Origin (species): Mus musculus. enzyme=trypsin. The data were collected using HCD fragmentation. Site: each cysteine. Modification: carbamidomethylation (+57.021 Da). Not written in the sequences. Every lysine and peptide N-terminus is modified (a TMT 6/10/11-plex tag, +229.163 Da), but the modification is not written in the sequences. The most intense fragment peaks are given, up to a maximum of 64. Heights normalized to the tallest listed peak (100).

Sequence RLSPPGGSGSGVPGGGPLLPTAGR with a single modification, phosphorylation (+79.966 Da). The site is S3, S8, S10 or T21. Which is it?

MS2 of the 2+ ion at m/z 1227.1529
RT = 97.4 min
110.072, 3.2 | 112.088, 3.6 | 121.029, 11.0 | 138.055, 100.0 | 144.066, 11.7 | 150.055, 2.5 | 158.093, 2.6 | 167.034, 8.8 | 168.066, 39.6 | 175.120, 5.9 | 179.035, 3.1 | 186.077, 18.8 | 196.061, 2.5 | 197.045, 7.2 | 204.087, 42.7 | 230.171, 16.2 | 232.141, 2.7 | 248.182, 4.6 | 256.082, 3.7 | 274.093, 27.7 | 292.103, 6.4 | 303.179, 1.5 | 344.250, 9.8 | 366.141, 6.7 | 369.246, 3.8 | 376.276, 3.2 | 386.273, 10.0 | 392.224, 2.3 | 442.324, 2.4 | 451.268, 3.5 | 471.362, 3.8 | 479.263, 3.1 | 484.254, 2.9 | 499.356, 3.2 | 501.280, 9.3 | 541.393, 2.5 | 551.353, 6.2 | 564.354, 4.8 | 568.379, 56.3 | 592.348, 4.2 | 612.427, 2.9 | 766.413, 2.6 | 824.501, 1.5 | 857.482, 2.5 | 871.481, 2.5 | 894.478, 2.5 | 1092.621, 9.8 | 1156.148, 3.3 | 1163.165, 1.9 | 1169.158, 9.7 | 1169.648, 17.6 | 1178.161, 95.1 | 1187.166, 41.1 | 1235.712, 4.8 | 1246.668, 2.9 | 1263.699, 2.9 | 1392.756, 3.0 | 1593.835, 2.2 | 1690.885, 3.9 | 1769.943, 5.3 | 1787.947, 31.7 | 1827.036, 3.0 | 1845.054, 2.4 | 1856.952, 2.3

The site is S3: RLS[+79.9663]PPGGSGSGVPGGGPLLPTAGR. Ion evidence (y21^2 at 894.478, y20 at 1690.885 and y21 at 1787.947) fits S3, not S8. Evidence: y16 at 1392.756, y20 at 1690.885 and y21 at 1787.947. Fits S3. Does not fit S10. It is S3, and not T21, that fits y5 at 501.280, y12 at 1092.621 and y21 at 1787.947.

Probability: 0.99
Labelled peaks:
| m/z | ion |
|---|---|
| 175.120 | y1 |
| 232.141 | y2 |
| 303.179 | y3 |
| 501.280 | y5 |
| 824.501 | y8 |
| 1092.621 | y12 |
| 1392.756 | y16 |
| 1593.835 | y19 |
| 1690.885 | y20 |
| 1787.947 | y21 |
| 894.478 | y21^2 |
| 386.273 | b1 |
| 499.356 | b2 |
| 158.093 | y1-NH3 |
| 484.254 | y5-NH3 |
| 1769.943 | y21-H2O |
| 1856.952 | y22-H3PO4 |
| 568.379 | b3-H3PO4 |
| 1263.699 | b12-H3PO4 |
| 766.413 | b16-H3PO4^2 |
| 871.481 | b18-H3PO4^2 |
| 471.362 | a2 |
| 1178.161 | parent-H3PO4^2 |
| 479.263 | int. PGGGPL |
| 112.088 | imm(R-NH3) |
| 230.171 | cleaved tag |